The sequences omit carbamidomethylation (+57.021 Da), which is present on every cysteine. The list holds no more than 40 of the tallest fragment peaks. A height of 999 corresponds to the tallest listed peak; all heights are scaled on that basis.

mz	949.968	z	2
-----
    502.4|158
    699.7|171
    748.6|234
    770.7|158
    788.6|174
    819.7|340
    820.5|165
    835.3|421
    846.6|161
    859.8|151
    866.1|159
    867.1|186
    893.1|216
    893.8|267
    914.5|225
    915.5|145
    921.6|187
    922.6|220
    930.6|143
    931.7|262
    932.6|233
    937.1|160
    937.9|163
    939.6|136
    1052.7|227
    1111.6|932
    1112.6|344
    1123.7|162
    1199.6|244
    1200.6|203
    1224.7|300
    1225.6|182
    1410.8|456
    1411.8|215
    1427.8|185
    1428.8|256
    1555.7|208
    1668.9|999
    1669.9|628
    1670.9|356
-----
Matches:
1. IGGGGFGEIYEAMDLLTR (0.90)
Mods: none
Calculated monoisotopic mass: 1897.9244 Da
Matched intensity: 39%
Bonds covered: 7 of 17
Fragment matches:
-----
    502.4|158 (y4)
    699.7|171 (?)
    748.6|234 (y6)
    770.7|158 (?)
    788.6|174 (b9)
    819.7|340 (y7)
    820.5|165 (y7 13C)
    835.3|421 (?)
    846.6|161 (?)
    859.8|151 (?)
    866.1|159 (?)
    867.1|186 (?)
    893.1|216 (?)
    893.8|267 (y17^2+)
    914.5|225 (?)
    915.5|145 (?)
    921.6|187 (?)
    922.6|220 (?)
    930.6|143 (y8-H2O)
    931.7|262 (?)
    932.6|233 (?)
    937.1|160 (?)
    937.9|163 (?)
    939.6|136 (?)
    1052.7|227 (a11)
    1111.6|932 (y9)
    1112.6|344 (y9 13C)
    1123.7|162 (?)
    1199.6|244 (?)
    1200.6|203 (?)
    1224.7|300 (y10)
    1225.6|182 (y10 13C)
    1410.8|456 (y12)
    1411.8|215 (y12 13C)
    1427.8|185 (?)
    1428.8|256 (?)
    1555.7|208 (?)
    1668.9|999 (?)
    1669.9|628 (?)
    1670.9|356 (?)
-----

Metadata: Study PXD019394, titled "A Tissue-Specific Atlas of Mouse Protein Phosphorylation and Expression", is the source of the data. The sample was obtained from Mus musculus. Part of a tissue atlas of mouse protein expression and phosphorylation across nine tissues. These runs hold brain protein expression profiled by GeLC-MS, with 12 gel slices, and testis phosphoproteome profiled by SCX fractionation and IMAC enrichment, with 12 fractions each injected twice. Conditions of this sample: run type: fraction series; material: brain; extract: whole proteome, in-gel tryptic digest; fraction: 3. Digestion: trypsin. Spectra were acquired by CID fragmentation; the instrument was LTQ Orbitrap. Expect fragment mass errors of up to 0.5 m/z.